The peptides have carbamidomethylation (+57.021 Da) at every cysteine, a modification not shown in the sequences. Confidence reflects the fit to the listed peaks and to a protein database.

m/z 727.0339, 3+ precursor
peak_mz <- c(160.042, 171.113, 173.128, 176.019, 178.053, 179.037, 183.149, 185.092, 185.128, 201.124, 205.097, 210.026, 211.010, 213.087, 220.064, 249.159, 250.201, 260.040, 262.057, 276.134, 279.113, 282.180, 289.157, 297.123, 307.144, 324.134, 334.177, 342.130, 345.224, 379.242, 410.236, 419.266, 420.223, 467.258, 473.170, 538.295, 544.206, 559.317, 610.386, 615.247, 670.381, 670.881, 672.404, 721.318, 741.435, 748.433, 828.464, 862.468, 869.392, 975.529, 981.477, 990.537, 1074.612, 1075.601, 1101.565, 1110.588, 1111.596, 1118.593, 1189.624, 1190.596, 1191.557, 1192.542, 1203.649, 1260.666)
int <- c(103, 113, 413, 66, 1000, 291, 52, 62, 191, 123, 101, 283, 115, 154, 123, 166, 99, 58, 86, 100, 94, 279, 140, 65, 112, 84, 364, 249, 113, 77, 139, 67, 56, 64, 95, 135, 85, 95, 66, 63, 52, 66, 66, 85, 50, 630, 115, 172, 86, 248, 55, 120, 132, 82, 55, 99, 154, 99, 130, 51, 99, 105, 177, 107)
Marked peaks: y1 +R[Label:13C(6)15N(4)] (185.128) | y2 +P (282.180) | y3 +Q (410.236) | y4 +Q (538.295) | y6 +PL (748.433) | y7 +N (862.468) | y8 +Q (990.537) | y9 +Q (1118.593) | y10 +A (1189.624) | y11 +A (1260.666) | b2 +VA (171.113) | b3 +Y (334.177) | y9-NH3 (1101.565) | int PDE (342.130) | int PLQQ (467.258) | int PDEM (473.170) | int PDEMA (544.206) | int PDEMAA (615.247)
Top candidate: VAYIPDEMAAQQNPLQQPR[Label:13C(6)15N(4)]
Conf.: almost certain
Chemical formula: C88[13C]6H149N23[15N]4O30S | Theoretical neutral mass: 2178.0767 Da | Intensity explained: 34% | Backbone bonds with an ion: 12 of 18 | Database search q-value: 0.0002 | Protein: Insulin-like growth factor 2 mRNA-binding protein 3 (IGF2BP3, O00425) | Residues: 151-169 | Taxon: Homo sapiens | Precursor neutral mass: 2178.080 Da | Order taken from the database: V1-A2, I4-M8, P14-L15

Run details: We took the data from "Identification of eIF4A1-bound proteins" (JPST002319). Species of origin: Homo sapiens. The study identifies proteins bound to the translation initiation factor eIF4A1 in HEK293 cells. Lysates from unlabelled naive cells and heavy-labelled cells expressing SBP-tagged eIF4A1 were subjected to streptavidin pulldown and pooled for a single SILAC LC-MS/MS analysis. Proteins were proteolysed with trypsin. The peptides were measured on Q Exactive.